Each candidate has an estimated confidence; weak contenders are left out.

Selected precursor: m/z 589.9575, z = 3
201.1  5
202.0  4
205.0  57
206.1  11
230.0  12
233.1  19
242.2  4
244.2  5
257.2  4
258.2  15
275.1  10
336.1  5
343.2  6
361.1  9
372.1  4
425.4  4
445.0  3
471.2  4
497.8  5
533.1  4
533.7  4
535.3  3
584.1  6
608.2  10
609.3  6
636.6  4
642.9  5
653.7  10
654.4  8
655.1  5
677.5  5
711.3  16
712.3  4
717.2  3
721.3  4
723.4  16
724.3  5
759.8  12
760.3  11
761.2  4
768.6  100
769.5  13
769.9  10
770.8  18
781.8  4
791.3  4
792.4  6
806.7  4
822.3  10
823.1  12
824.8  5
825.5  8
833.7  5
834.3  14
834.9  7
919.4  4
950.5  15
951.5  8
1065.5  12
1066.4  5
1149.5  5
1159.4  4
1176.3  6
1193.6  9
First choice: TMNDLQDKVDGYLQK
Chance of being right: 0.99
PTMs: none
Theoretical neutral mass: 1766.8509 Da
Precursor error: -0.1 ppm
Bonds covered: 11 of 14
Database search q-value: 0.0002
Observed mass: 1766.851 Da
Order taken from the database: G11-L13, Q14-K15
Identified fragments:
768.6: y13²⁺
205.0: a2
233.1: b2
723.4: y6
711.3: y12²⁺
258.2: y2-NH3
950.5: y8
834.3: y14²⁺
1065.5: y9
822.3: y7
608.2: y5
275.1: y2
653.7: y11²⁺
1193.6: y10
951.5: y8 M+1
1066.4: y9 M+1
724.3: y6 M+1
257.2: y2-H2O

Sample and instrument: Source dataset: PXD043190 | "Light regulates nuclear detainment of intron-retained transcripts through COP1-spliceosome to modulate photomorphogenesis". The sample analysed here came from Arabidopsis thaliana. The sample: genotype: DCS6 overexpression (YFP tag); treatment: immunoprecipitation bait DCS6 (YFP tag). The peptides result from digestion with trypsin. Instrument: Orbitrap Fusion, HCD. The fragment scans are low resolution (about ±0.5 m/z).